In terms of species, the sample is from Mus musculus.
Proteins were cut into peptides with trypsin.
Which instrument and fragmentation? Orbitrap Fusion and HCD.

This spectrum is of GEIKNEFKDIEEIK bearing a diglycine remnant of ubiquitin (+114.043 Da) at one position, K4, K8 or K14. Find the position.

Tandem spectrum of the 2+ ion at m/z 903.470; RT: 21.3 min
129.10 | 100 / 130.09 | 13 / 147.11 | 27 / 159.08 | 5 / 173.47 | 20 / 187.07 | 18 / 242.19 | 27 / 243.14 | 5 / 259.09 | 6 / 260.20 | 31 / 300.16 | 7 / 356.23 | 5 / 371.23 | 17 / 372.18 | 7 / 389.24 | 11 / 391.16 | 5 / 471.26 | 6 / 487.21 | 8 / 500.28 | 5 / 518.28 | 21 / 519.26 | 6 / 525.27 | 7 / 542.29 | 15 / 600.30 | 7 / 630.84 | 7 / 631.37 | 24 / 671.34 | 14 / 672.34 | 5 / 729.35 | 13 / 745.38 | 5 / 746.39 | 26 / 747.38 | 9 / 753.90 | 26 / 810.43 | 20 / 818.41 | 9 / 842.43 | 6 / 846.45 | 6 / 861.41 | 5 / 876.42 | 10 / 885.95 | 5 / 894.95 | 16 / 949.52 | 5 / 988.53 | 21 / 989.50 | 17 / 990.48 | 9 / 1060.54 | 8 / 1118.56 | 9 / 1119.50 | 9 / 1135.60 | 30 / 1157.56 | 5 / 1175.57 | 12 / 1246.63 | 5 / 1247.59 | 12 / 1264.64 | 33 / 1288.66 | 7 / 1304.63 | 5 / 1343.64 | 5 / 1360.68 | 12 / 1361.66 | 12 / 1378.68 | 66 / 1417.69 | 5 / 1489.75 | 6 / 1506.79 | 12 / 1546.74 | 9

Take y7 at 988.53, y8 at 1135.60 and y10 at 1378.68: this evidence fits K8 and not K4. The evidence from y1 at 147.11, y2 at 260.20 and y6 at 746.39 fits K8 and not K14. Site = K8; peptide = GEIKNEFK(+114.04)DIEEIK.

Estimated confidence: 99%
Assigned peaks:
mz,ion
129.10,y1-H2O
130.09,y1-NH3
147.11,y1
159.08,a2
187.07,b2
242.19,y2-H2O
243.14,int EI
259.09,int EE
260.20,y2
300.16,b3
356.23,int IKN
371.23,y3-H2O
372.18,int IEE
389.24,y3
391.16,int NEF
471.26,int K(+114.04)DI
500.28,y4-H2O
518.28,y4
525.27,b5-NH3
542.29,b5
600.30,int K(+114.04)DIE
631.37,y5
671.34,b6
745.38,y11-NH3²⁺
746.39,y6
753.90,y11²⁺
810.43,y12²⁺
818.41,b7
894.95,precursor-NH3²⁺
988.53,y7
1060.54,b8
1118.56,y8-NH3
1135.60,y8
1157.56,b9-H2O
1175.57,b9
1246.63,y9-H2O
1264.64,y9
1288.66,b10
1360.68,y10-H2O
1361.66,y10-NH3
1378.68,y10
1417.69,b11
1489.75,y11-NH3
1506.79,y11
1546.74,b12